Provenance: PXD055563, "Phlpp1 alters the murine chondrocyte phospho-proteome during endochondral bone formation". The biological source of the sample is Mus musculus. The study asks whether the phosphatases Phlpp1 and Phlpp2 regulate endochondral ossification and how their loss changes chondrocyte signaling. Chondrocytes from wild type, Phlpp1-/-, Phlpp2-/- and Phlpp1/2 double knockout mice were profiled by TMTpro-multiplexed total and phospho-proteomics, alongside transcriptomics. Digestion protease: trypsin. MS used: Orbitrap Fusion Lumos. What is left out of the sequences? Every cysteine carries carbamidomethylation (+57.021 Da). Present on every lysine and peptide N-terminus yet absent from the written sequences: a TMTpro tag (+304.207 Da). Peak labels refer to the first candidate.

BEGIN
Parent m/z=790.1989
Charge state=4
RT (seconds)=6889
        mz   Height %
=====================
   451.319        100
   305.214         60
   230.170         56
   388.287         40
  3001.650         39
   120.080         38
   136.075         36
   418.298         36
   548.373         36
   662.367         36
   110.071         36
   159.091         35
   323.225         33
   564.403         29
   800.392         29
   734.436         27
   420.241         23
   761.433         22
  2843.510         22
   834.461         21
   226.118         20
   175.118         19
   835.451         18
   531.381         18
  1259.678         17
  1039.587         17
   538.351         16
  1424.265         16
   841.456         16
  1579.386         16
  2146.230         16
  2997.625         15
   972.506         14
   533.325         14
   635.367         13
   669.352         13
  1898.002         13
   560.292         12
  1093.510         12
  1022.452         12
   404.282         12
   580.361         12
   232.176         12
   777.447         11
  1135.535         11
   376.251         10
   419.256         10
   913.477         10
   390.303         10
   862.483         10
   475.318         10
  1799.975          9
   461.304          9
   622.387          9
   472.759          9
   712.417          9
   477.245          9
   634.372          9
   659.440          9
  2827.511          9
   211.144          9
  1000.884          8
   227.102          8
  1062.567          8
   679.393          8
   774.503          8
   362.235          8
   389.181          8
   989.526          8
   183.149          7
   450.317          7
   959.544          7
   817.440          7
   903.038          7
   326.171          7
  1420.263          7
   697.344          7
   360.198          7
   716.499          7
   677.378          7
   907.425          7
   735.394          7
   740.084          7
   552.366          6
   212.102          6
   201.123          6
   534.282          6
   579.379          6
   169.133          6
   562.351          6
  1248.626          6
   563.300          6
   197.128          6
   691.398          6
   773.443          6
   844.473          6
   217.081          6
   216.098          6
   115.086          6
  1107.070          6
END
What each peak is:
- immonium Y, 136.075
- tag ion, 305.214
- b1, 419.256
- y1, 451.319
- y2, 538.351
- b3, 669.352
- y4, 712.417
- b4, 800.392
- y11^2+, 903.038
- b5, 913.477
- y9, 1259.678
- parent^2+, 1579.386
- y14, 2146.230
Best hit: NYSMIVNNLLKPISVESSSK with a sodium ion in place of a proton (+21.982 Da); the site is not settled
Estimated probability: 90%
Protein: Calcyclin-binding protein (Cacybp, Q9CXW3) | Position in protein: 125-144 | Precursor neutral mass: 3156.766 Da